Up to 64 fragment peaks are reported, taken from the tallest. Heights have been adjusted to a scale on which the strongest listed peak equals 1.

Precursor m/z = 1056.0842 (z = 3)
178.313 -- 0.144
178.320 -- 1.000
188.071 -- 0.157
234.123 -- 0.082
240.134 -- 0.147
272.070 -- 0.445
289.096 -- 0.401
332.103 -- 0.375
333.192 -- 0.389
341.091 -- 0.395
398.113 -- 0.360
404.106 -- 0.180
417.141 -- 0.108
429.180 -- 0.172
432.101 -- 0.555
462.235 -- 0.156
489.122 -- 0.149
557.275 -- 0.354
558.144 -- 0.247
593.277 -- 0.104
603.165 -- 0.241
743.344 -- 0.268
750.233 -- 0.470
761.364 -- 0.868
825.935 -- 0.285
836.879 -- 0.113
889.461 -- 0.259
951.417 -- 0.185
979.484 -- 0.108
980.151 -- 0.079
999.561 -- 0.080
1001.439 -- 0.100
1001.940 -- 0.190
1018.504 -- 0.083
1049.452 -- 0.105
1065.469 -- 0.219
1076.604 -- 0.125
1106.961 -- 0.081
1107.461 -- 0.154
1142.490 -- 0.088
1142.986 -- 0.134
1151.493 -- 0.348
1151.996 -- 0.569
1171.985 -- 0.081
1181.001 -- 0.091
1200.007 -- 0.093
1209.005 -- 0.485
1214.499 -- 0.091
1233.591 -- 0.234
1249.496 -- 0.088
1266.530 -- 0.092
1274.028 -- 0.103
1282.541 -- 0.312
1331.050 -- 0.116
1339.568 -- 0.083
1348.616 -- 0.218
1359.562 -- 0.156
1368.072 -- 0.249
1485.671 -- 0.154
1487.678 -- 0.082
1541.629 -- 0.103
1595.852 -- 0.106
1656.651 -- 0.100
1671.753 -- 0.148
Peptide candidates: no peptide assigned

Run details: The specimen is from Homo sapiens. Conditions of this sample: method: Orbitrap Fusion Lumos, chymotrypsin digest, EThcD. The proteins were cleaved with chymotrypsin. The spectra were recorded with HCD fragmentation.